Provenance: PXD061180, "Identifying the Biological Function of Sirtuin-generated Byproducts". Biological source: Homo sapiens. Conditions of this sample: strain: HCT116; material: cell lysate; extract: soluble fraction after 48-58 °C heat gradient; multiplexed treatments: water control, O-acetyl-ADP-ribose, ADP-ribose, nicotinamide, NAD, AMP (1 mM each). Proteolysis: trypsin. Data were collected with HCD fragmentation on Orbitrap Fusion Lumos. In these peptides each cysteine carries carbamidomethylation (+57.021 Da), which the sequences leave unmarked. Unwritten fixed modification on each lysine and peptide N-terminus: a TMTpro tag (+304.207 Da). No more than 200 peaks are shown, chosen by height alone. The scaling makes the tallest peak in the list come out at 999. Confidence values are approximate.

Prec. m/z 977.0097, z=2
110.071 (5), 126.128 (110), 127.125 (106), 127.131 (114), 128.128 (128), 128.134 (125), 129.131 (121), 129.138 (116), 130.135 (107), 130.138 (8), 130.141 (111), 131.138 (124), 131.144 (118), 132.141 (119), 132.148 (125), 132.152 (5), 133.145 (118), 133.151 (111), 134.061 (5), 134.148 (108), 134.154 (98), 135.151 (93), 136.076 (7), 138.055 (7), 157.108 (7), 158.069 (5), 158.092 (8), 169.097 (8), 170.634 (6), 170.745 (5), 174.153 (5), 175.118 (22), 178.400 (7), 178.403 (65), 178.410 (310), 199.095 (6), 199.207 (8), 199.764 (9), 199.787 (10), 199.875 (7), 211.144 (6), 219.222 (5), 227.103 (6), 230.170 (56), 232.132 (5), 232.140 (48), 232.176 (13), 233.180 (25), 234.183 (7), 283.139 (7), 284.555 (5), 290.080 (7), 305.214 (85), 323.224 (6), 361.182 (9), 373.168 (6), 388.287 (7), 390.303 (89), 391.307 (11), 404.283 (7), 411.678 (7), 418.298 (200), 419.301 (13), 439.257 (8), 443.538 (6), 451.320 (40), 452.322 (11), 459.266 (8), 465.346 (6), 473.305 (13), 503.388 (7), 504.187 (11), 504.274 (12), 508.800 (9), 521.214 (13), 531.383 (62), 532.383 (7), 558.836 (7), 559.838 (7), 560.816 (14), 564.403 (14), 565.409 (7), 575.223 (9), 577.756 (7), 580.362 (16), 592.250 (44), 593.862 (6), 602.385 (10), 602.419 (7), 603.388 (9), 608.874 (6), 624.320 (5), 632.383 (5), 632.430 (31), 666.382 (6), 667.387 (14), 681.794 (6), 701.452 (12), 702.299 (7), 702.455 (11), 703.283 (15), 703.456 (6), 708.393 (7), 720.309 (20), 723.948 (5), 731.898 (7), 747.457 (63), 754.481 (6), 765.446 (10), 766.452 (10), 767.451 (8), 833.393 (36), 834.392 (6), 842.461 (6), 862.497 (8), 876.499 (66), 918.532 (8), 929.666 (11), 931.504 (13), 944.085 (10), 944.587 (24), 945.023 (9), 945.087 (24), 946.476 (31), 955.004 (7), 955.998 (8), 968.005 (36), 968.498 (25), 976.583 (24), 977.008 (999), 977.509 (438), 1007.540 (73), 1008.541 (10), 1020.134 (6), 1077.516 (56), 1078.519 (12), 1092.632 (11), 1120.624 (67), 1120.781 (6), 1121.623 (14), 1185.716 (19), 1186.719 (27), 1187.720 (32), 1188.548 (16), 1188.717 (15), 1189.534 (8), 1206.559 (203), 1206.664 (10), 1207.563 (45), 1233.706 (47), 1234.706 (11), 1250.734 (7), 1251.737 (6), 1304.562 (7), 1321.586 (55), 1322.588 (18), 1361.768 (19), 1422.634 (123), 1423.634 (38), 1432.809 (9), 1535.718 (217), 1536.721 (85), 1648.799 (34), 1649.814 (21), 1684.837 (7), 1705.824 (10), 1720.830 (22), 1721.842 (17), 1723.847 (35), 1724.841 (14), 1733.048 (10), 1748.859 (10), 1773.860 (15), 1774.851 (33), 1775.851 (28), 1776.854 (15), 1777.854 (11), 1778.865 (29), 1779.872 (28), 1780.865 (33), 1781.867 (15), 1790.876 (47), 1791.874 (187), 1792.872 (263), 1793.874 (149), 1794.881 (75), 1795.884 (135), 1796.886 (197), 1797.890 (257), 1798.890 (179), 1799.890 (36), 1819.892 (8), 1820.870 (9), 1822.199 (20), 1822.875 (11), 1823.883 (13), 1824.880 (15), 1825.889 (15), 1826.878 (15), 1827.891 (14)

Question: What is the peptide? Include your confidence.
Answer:
1) ILTDEMLLQACEGR	near certain, 99%

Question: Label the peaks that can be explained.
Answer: y1 (175.12), y2 (232.14), y3 (361.18), y4 (521.21), y5 (592.25), y6 (720.31), y7 (833.39), y8 (946.48), y9 (1077.52), y10 (1206.56), y11 (1321.59), y12 (1422.63), y13 (1535.72), b1 (418.30), b2 (531.38), b3 (632.43), b4 (747.46), b5 (876.50), b6 (1007.54), b7 (1120.62), b8 (1233.71), b9 (1361.77), b10 (1432.81), y1-H2O (157.11), y1-NH3 (158.09), y4-NH3 (504.19), y5-NH3 (575.22), y6-H2O (702.30), y6-NH3 (703.28), y10-H2O (1188.55), y10-NH3 (1189.53), y11-NH3 (1304.56), a1 (390.30), a2 (503.39), a7 (1092.63), p-H2O²⁺ (968.01), p²⁺ (977.01), internal-CE (290.08), tag ion (305.21), tag reporter (126.13), tag reporter (127.13), tag reporter (127.13), tag reporter (128.13), tag reporter (128.13), tag reporter (129.13), tag reporter (129.14), tag reporter (130.14), tag reporter (130.14), tag reporter (130.14), tag reporter (131.14), tag reporter (131.14), tag reporter (132.14), tag reporter (132.15), tag reporter (132.15), tag reporter (133.15), tag reporter (133.15), tag reporter (134.15), tag reporter (134.15), tag reporter (135.15), a1 isotope (391.31), b1 isotope (419.30), b2 isotope (532.38), y7 isotope (834.39), p²⁺ isotope (977.51), b6 isotope (1008.54), y9 isotope (1078.52), b7 isotope (1121.62), y10 isotope (1207.56), b8 isotope (1234.71), y11 isotope (1322.59), y12 isotope (1423.63), y13 isotope (1536.72)

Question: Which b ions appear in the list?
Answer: b1, b2, b3, b4, b5, b6, b7, b8, b9 and b10.

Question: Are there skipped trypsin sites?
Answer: Zero.

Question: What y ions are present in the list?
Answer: y1, y2, y3, y4, y5, y6, y7, y8, y9, y10, y11, y12 and y13.

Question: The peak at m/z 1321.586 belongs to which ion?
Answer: The peak at m/z 1321.586 is the ion y11, which here means the last 11 residues (DEMLLQACEGR), charge 1+.